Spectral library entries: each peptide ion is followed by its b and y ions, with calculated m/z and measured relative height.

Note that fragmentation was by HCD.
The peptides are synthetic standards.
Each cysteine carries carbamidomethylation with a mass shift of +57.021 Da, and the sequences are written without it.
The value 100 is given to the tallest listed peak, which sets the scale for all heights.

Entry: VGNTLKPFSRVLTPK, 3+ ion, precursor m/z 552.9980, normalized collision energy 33
mz=522.814 int=100 y9(2+) | mz=244.166 int=84 y2 | mz=1044.620 int=71 y9 | mz=586.861 int=66 y10(2+) | mz=779.459 int=65 y14(2+) |
mz=707.414 int=57 b13(2+) | mz=693.927 int=40 y12(2+) | mz=643.403 int=37 y11(2+) | mz=157.097 int=28 b2 | mz=750.948 int=22 y13(2+) |
mz=147.113 int=18 y1 | mz=271.140 int=18 b3 | mz=656.890 int=18 b12(2+) | mz=372.188 int=15 b4 | mz=345.213 int=12 y3 |
mz=550.814 int=11 b10(2+) | mz=485.272 int=9 b5 | mz=600.348 int=6 b11(2+) | mz=1172.715 int=6 y10 | mz=947.567 int=4 y8 |
mz=800.499 int=4 y7 | mz=755.941 int=4 b14(2+) | mz=613.367 int=3 b6 | mz=713.467 int=1 y6

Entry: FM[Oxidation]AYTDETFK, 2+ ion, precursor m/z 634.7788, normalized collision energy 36
mz=974.447 int=100 y8 | mz=740.346 int=54 y6 | mz=295.111 int=50 b2 | mz=903.409 int=49 y7 | mz=395.229 int=45 y3 |
mz=294.181 int=38 y2 | mz=147.113 int=30 y1 | mz=366.148 int=29 b3 | mz=524.271 int=28 y4 | mz=639.298 int=25 y5 |
mz=1121.482 int=2 y9

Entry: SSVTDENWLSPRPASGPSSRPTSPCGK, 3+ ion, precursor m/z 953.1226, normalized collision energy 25
mz=913.452 int=100 y18(2+) | mz=869.936 int=60 y17(2+) | mz=969.994 int=57 y19(2+) | mz=1292.614 int=50 y24(2+) | mz=1063.034 int=31 y20(2+) |
mz=1242.090 int=29 y23(2+) | mz=1120.055 int=29 y21(2+) | mz=1184.577 int=23 y22(2+) | mz=375.187 int=14 b4 | mz=175.071 int=13 b2 |
mz=919.379 int=13 b8 | mz=274.140 int=9 b3 | mz=733.300 int=8 b7 | mz=743.359 int=8 y15(2+) | mz=490.214 int=7 b5 |
mz=204.134 int=6 y2 | mz=461.218 int=6 y4 | mz=1342.148 int=6 y25(2+) | mz=619.257 int=5 b6 | mz=1327.617 int=5 b25(2+) |
mz=147.113 int=5 y1 | mz=1032.463 int=5 b9 | mz=1119.495 int=5 b10 | mz=615.798 int=4 y12(2+) | mz=1199.075 int=3 b23(2+) |
mz=746.350 int=3 y7 | mz=1056.509 int=3 b20(2+)

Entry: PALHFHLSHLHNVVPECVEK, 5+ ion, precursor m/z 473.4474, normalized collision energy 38
mz=761.350 int=100 y6 | mz=468.914 int=98 b12(3+) | mz=703.367 int=95 b6 | mz=169.097 int=88 b2 | mz=535.254 int=79 y4 |
mz=147.113 int=64 y1 | mz=520.775 int=62 b9(2+) | mz=276.155 int=41 y2 | mz=419.240 int=39 b4 | mz=702.868 int=38 b12(2+) |
mz=430.900 int=38 b11(3+) | mz=375.224 int=36 y3 | mz=577.317 int=35 b10(2+) | mz=352.187 int=34 b6(2+) | mz=566.309 int=34 b5 |
mz=645.846 int=32 b11(2+) | mz=816.452 int=25 b7 | mz=1153.626 int=24 b10 | mz=1040.542 int=21 b9 | mz=381.179 int=20 y6(2+) |
mz=903.484 int=19 b8 | mz=664.297 int=18 y5 | mz=282.181 int=14 b3 | mz=408.729 int=13 b7(2+) | mz=501.937 int=5 b13(3+) |
mz=452.245 int=5 b8(2+)

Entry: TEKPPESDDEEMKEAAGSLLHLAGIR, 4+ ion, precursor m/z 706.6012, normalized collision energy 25
mz=822.404 int=100 y23(3+) | mz=359.193 int=8 b3 | mz=790.053 int=7 y22(3+) | mz=666.405 int=7 y6 | mz=765.686 int=6 b21(3+) |
mz=416.262 int=6 y4 | mz=803.381 int=6 b22(3+) | mz=529.346 int=5 y5 | mz=865.102 int=5 y24(3+) | mz=333.706 int=5 y6(2+) |
mz=231.098 int=5 b2 | mz=608.993 int=4 y17(3+) | mz=654.375 int=4 y13(2+) | mz=1079.496 int=4 b20(2+) | mz=522.964 int=3 y15(3+) |
mz=647.335 int=3 y18(3+) | mz=589.854 int=3 y12(2+) | mz=1022.954 int=3 b19(2+) | mz=718.423 int=2 y14(2+) | mz=456.245 int=2 b4 |
mz=175.119 int=2 y1 | mz=884.400 int=2 b8 | mz=827.060 int=2 b23(3+) | mz=779.489 int=1 y7 | mz=783.943 int=1 y15(2+) |
mz=999.427 int=1 b9 | mz=966.412 int=1 b18(2+) | mz=518.817 int=1 y10(2+) | mz=479.284 int=1 y14(3+) | mz=848.464 int=1 y16(2+) |
mz=345.224 int=1 y3 | mz=1036.626 int=1 y10 | mz=758.827 int=1 b13(2+) | mz=390.248 int=1 y7(2+) | mz=554.335 int=1 y11(2+) |
mz=714.688 int=1 y20(3+) | mz=1388.552 int=1 b12 | mz=1257.512 int=1 b11 | mz=446.790 int=1 y8(2+) | mz=490.306 int=1 y9(2+) |
mz=979.605 int=1 y9 | mz=685.677 int=1 y19(3+)

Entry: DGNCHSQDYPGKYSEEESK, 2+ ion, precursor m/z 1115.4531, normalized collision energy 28
mz=1057.940 int=100 y18(2+) | mz=914.306 int=94 b8 | mz=1077.369 int=84 b9 | mz=1153.537 int=72 y10 | mz=1316.600 int=54 y11 |
mz=708.305 int=30 y6 | mz=871.368 int=29 y7 | mz=799.279 int=26 b7 | mz=998.884 int=23 b17(2+) | mz=1042.400 int=21 b18(2+) |
mz=892.392 int=12 y15(2+) | mz=1359.538 int=11 b12 | mz=1522.602 int=10 b13 | mz=584.188 int=9 b5 | mz=972.407 int=9 y16(2+) |
mz=492.230 int=9 y4 | mz=234.145 int=8 y2 | mz=671.220 int=7 b6 | mz=363.187 int=7 y3